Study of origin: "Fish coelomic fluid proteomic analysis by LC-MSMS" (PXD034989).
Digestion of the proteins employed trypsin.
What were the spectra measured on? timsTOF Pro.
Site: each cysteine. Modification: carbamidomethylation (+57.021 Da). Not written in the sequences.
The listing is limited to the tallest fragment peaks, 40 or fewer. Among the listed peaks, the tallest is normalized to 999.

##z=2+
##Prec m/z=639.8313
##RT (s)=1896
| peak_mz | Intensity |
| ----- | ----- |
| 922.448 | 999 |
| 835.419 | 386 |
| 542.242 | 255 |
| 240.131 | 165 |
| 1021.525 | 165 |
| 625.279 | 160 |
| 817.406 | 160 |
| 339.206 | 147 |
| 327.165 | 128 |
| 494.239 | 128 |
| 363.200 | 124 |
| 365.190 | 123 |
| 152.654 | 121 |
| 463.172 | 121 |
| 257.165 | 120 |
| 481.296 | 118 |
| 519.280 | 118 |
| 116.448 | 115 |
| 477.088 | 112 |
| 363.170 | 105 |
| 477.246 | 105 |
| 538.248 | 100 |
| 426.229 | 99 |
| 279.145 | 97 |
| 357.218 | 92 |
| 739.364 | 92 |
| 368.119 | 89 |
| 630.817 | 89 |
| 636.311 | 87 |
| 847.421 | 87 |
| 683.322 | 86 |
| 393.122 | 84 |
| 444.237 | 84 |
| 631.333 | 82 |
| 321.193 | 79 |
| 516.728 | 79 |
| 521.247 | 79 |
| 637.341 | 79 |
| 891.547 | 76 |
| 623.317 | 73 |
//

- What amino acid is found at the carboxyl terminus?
  Lysine, written K.

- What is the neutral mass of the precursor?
  1277.648 Da, calculated as (m/z − 1.00728) × 2.

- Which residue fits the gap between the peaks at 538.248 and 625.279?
  Gap of 87.031 observed, consistent with residue mass 87.032 for serine (S).

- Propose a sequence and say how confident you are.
    EKVSPLSEDFK 0.99

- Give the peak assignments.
  538.248 -> y4, 625.279 -> y5, 835.419 -> y7, 922.448 -> y8, 1021.525 -> y9, 357.218 -> b3, 444.237 -> b4, 817.406 -> y7-H2O, 240.131 -> b2-H2O, 339.206 -> b3-H2O, 426.229 -> b4-H2O, 630.817 -> precursor-H2O++, 542.242 -> PLSED internal

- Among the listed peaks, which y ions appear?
  y4, y5, y7, y8 and y9.